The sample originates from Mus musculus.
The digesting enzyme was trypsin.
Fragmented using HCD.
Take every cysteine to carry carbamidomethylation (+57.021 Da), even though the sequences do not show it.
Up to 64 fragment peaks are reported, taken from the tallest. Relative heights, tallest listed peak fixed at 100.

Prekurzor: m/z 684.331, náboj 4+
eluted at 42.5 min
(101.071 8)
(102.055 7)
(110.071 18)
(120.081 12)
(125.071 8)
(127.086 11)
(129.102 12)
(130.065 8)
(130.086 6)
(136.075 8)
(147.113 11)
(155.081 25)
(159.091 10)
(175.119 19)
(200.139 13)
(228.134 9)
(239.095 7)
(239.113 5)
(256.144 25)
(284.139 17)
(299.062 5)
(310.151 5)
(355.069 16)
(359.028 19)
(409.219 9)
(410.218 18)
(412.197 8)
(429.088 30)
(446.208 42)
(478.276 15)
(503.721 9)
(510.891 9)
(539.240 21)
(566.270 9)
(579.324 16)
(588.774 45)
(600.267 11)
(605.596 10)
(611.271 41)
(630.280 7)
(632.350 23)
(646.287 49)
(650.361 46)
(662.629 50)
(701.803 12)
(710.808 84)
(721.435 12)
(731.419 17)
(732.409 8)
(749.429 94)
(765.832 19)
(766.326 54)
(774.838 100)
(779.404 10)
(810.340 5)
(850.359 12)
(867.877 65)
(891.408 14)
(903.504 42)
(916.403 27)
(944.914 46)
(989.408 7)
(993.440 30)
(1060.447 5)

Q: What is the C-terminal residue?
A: R, that is, arginine.

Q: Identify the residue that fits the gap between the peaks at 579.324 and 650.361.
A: The gap equals 71.037 and corresponds to alanine (A), which has a residue mass of 71.037.

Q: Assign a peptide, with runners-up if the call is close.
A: NLLHTAVPGPWQEDVADAEECARR
How sure: very strong

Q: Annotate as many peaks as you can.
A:
101.071: imm. Q
102.055: imm. E
110.071: imm. H
127.086: internal-PG-28
155.081: internal-PG
159.091: imm. W
175.119: y1
200.139: a2
228.134: b2
239.113: internal-HT
256.144: internal-PW-28
284.139: internal-PW
310.151: internal-HTA
409.219: internal-HTAV
412.197: internal-PWQ
446.208: y7^2
478.276: b4
503.721: y8^2
539.240: y9^2
566.270: internal-PGPWQ
579.324: b5
588.774: y10^2
611.271: y15^3
630.280: y16^3
632.350: b6-18
646.287: y11^2
650.361: b6
662.629: y17^3
701.803: y12-18^2
710.808: y12^2
721.435: a7
731.419: b7-18
732.409: b7-17
749.429: b7
765.832: y13-18^2
766.326: y13-17^2
774.838: y13^2
867.877: y14^2
891.408: y7
903.504: b9
916.403: y15^2
944.914: y16^2
989.408: y8-17
993.440: y17^2
1060.447: y9-17

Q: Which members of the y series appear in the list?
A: y1, y7, y8, y9, y10, y11, y12, y13, y14, y15, y16 and y17.

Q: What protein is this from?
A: Hepatocyte growth factor-like protein (Mst1, P26928), residues 36 to 59.

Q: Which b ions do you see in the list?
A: b2, b4, b5, b6, b7 and b9.